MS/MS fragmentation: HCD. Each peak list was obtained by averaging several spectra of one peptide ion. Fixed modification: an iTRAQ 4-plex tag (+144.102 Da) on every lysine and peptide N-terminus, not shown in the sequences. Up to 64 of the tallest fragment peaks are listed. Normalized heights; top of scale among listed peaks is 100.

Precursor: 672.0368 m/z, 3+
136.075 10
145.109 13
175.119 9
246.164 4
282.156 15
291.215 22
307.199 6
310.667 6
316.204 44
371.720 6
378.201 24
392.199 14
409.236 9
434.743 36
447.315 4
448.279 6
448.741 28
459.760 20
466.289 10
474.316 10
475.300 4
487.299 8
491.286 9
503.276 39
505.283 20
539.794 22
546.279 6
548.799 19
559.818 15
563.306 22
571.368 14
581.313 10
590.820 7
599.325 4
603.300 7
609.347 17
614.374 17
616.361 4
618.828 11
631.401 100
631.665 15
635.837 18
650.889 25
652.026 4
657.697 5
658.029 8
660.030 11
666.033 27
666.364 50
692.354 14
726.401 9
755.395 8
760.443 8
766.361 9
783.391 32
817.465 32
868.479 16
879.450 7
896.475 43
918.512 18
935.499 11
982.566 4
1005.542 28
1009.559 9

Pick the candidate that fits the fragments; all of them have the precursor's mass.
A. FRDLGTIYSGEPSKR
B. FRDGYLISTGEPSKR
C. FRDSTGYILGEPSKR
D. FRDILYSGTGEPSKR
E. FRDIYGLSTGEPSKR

B.

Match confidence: firm
Labelled peaks: {"631.401": "y4", "666.364": "p-NH3³⁺", "316.204": "y4²⁺", "896.475": "b6", "503.276": "y8²⁺", "817.465": "y6", "783.391": "b5", "448.741": "b6²⁺", "1005.542": "y8", "666.033": "p-H2O³⁺", "539.794": "b8-H2O²⁺", "563.306": "b3", "505.283": "b7²⁺", "459.760": "y7²⁺", "548.799": "b8²⁺", "918.512": "y7", "614.374": "y4-NH3", "868.479": "a6", "559.818": "y9²⁺", "282.156": "b3²⁺", "692.354": "b11²⁺", "392.199": "b5²⁺", "145.109": "intact tag", "618.828": "b10-H2O²⁺", "136.075": "imm Y", "409.236": "y6²⁺", "1009.559": "b7", "726.401": "y12²⁺", "175.119": "y1", "766.361": "b5-NH3", "760.443": "y5", "755.395": "a5", "603.300": "b4-NH3", "879.450": "b6-NH3", "546.279": "b3-NH3", "448.279": "b2", "310.667": "b4²⁺", "371.720": "y5-H2O²⁺", "307.199": "y4-H2O²⁺", "616.361": "y10²⁺", "599.325": "b9²⁺", "447.315": "y2"}